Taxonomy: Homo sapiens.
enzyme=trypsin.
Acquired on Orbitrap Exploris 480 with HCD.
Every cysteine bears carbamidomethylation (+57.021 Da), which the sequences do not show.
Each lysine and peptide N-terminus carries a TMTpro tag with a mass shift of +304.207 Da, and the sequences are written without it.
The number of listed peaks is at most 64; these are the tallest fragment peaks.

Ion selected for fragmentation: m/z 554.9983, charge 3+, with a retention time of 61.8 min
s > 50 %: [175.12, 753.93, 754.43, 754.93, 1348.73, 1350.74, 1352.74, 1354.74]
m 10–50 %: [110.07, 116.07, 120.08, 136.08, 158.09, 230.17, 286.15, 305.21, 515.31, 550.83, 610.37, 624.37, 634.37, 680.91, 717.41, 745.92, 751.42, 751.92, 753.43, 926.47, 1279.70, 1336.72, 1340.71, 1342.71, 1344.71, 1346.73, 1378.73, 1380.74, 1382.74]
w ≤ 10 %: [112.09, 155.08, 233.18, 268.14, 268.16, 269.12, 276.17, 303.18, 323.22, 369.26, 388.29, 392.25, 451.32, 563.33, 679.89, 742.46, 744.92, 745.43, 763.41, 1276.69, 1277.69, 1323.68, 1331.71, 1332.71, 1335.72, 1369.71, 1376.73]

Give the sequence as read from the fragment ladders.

For the precursor at m/z 554.9983 in charge state 3+, the neutral mass is 1661.973 Da.

Starting from water plus a proton (19.018), the y series reads from the C-terminus:
y1 175.12: +156.10 = R
y2 303.18: +128.06 = Q
y4 563.33: +260.15 = a gap (could be F + L/I, in either order)
y5 634.37: +71.04 = A
y6 763.41: +129.04 = E
y7 926.47: +163.06 = Y
Going from the last y ion to the whole peptide (MH+): 736.51 = K(+304.21) with the terminal +304.21

Sequence with mass gaps: KYEA(260.15 Da)QR.

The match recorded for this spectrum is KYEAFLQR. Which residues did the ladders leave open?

FL accounts for the 260.15 gap (calc. 260.152).
Total: 1661.975 Da calculated, 1661.973 Da from the precursor.

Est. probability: 0.99
Ions assigned: 112.09: imm R-NH3 | 120.08: imm F | 136.08: imm Y | 158.09: y(1)-NH3 | 175.12: y(1) | 286.15: y(2)-NH3 | 303.18: y(2) | 305.21: whole tag | 369.26: b(1)++ | 515.31: b(3)++ | 550.83: b(4)++ | 563.33: y(4) | 624.37: b(5)++ | 634.37: y(5) | 680.91: b(6)++ | 763.41: y(6) | 926.47: y(7)